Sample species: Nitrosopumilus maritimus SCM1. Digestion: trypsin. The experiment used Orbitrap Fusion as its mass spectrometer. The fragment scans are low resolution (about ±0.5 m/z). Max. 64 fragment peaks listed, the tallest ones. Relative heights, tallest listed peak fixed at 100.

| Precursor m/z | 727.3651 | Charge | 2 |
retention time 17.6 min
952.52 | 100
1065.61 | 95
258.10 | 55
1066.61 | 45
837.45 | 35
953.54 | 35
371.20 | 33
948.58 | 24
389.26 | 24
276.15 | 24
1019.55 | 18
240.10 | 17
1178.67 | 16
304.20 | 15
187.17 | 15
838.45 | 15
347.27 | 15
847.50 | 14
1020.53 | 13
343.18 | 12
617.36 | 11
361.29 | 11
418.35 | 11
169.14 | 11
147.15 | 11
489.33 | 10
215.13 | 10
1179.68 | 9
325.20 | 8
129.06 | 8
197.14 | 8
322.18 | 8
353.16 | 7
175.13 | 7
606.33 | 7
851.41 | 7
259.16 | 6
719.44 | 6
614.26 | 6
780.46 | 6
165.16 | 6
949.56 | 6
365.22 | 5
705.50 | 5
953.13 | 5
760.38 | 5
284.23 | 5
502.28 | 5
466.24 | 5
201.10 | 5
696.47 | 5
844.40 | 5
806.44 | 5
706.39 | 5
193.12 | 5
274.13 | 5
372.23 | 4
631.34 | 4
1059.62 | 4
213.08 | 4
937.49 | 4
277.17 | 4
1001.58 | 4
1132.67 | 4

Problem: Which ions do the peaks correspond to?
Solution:
m/z 347.27: y3
m/z 418.35: y4
m/z 489.33: y5
m/z 780.46: y7
m/z 837.45: y8
m/z 952.52: y9
m/z 1065.61: y10
m/z 175.13: b2
m/z 389.26: b4
m/z 502.28: b5
m/z 129.06: y1-H2O
m/z 258.10: b3-H2O
m/z 371.20: b4-H2O
m/z 948.58: b9-NH3
m/z 1019.55: b10-NH3
m/z 361.29: a4
m/z 937.49: a9
m/z 147.15: y1 or a2
m/z 276.15: b3 or y2
m/z 617.36: y6 or b6
m/z 1178.67: y11 or b12
m/z 838.45: y8 isotope
m/z 949.56: b9-NH3 isotope
m/z 1020.53: b10-NH3 isotope
m/z 1066.61: y10 isotope

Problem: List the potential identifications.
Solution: SSTIIDGYQAAAEK (0.99)

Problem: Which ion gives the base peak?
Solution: At m/z 952.52 the ion is y9, which denotes the last 9 residues (DGYQAAAEK), charge 1+.

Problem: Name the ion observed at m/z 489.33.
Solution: Identity of m/z 489.33: y5 - the last 5 residues (AAAEK), charge 1+.